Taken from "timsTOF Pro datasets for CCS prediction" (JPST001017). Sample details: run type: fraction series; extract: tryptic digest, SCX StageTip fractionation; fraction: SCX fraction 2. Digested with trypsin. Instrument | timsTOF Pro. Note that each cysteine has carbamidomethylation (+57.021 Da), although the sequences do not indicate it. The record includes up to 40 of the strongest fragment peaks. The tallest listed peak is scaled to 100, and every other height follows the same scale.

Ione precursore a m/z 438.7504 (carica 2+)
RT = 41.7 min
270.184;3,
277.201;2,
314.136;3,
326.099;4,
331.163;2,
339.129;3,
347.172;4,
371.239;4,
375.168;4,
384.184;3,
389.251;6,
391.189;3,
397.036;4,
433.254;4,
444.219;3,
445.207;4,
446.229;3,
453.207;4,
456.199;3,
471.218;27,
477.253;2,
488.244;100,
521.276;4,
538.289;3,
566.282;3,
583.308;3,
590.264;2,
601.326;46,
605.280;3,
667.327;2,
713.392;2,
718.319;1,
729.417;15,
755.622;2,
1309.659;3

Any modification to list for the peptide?
No, none.

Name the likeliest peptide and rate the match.
FKLPTDR (95%)

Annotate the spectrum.
| m/z | ion |
|---|---|
| 371.239 | b3-18 |
| 389.251 | b3 |
| 391.189 | y3 |
| 471.218 | y4-17 |
| 488.244 | y4 |
| 583.308 | y5-18 |
| 601.326 | y5 |
| 729.417 | y6 |